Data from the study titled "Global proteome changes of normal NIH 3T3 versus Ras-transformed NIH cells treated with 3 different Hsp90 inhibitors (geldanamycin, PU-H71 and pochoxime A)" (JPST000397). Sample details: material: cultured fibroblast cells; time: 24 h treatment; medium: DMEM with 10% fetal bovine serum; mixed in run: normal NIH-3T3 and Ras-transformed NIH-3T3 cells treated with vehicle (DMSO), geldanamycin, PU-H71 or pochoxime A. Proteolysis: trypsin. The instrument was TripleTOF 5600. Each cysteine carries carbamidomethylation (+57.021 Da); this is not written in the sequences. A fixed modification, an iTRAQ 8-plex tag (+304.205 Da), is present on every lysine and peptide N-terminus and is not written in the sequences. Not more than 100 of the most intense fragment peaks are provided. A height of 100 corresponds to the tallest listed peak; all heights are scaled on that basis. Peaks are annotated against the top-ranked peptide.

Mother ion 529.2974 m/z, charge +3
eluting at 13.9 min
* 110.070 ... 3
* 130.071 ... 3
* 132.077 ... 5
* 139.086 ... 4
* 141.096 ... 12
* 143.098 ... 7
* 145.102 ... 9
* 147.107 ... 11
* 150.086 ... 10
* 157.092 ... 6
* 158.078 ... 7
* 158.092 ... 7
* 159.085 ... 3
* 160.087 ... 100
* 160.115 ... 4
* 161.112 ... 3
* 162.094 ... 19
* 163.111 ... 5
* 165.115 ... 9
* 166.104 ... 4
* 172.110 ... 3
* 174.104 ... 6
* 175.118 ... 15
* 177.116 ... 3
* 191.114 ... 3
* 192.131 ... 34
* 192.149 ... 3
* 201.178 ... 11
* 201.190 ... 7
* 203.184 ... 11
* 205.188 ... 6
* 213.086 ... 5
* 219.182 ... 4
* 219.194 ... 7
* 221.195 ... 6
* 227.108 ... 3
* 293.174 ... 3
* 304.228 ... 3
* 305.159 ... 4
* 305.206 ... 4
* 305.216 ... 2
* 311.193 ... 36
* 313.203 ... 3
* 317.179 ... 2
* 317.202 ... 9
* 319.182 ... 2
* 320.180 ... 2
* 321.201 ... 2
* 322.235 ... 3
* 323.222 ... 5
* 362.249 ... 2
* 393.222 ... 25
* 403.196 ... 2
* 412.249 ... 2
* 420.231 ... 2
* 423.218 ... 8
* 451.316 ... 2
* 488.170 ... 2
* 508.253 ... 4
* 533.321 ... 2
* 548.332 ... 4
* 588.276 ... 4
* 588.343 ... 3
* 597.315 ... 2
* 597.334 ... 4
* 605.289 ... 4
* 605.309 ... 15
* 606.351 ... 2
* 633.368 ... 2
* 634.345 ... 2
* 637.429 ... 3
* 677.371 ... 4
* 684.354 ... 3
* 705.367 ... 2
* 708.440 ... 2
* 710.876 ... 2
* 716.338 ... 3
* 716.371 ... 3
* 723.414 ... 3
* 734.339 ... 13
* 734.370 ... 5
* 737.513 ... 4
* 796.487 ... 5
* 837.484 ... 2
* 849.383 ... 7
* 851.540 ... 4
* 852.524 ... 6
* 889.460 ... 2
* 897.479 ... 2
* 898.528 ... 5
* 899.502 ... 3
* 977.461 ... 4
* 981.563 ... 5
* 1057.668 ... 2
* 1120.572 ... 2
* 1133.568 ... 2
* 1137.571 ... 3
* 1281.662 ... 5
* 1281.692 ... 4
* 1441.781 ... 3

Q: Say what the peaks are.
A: y1-NH3 158.092 | y1 175.118 | y2-NH3 305.159 | y3 393.222 | y4 508.253 | y5-NH3 588.276 | b5++ 597.334 | y5 605.309 | y6-H2O 716.338 | y6 734.339 | b1 737.513 | y7 849.383 | b2 852.524 | b3 981.563

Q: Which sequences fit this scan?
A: KDEPDAFR [99%]